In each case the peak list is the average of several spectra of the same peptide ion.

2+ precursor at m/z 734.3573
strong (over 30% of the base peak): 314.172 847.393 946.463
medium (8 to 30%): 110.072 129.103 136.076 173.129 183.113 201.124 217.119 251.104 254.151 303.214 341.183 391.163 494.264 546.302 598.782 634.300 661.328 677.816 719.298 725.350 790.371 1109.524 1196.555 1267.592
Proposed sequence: LSASYVGEDNERK (confident, 99%)
Mods: none; Formula: C61H98N18O24; Calculated monoisotopic mass: 1466.7001 Da; Explained intensity: 79%; Bonds covered: 10 of 12; From protein: Threonine--tRNA ligase (thrS, P0A8M3); Stretches of unproven order: N10-E11, R12-K13
Fragment assignments: 303.214 (y_2); 546.302 (y_4); 661.328 (y_5); 790.371 (y_6); 847.393 (y_7); 946.463 (y_8); 1109.524 (y_9); 1196.555 (y_10); 598.782 (y_10²⁺); 1267.592 (y_11); 634.300 (y_11²⁺); 677.816 (y_12²⁺); 201.124 (b_2); 129.103 (y_1-H2O); 183.113 (b_2-H2O); 254.151 (b_3-H2O); 341.183 (b_4-H2O); 173.129 (a_2); 725.350 (prec-H2O²⁺); 251.104 (int(SY)); 136.076 (immonium Y)

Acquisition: Species sampled: Escherichia coli. Method used for fragmentation: HCD.